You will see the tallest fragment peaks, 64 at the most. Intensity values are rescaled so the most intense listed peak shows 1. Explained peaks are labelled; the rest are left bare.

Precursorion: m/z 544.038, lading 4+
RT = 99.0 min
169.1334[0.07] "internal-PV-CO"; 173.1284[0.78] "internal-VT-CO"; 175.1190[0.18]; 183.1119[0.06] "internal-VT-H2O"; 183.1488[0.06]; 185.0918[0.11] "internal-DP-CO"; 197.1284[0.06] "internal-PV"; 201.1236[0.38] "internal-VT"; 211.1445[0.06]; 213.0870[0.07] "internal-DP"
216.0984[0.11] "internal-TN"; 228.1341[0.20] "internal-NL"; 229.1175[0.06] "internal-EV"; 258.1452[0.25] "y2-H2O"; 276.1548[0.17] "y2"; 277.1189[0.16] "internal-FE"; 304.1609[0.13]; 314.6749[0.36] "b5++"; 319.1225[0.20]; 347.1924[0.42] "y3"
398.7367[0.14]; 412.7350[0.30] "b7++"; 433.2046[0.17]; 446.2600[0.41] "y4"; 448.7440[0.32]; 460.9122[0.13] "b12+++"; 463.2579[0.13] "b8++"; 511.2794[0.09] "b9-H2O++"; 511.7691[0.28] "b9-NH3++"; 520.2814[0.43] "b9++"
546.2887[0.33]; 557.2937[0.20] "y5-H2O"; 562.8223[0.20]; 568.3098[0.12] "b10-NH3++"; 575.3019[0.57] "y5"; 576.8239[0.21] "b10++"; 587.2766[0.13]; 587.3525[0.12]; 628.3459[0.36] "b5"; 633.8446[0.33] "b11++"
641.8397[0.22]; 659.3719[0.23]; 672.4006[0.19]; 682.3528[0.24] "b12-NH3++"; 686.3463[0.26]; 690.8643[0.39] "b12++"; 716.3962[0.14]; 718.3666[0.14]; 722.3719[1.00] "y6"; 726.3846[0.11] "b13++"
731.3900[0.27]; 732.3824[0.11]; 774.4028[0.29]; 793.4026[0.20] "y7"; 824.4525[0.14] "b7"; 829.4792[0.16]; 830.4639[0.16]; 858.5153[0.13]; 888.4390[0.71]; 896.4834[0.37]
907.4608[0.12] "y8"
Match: LRKDDPVTNLNNAFEVAEK
Assignment confidence: 99%
Alternative assignments: nothing close
Elemental formula: C94H153N27O32
From protein: Alpha-actinin-4 (ACTN4, O43707)
Position in protein: 215-233
Observed mass: 2172.123 Da
Residues whose order the peaks leave open: L1-D5, P6-V7, E18-K19

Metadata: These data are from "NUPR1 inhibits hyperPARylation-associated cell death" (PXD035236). Material from Homo sapiens was analysed. Sample conditions: strain: MiaPaCa-2; material: cell lysate immunoprecipitate; genotype: Flag-NUPR1 overexpression; treatment: glucose starvation; time: 24 h; extract: anti-Flag immunoprecipitation. Proteolytic enzyme: trypsin. Peptides were fragmented with HCD and the spectra were recorded on Q Exactive Plus.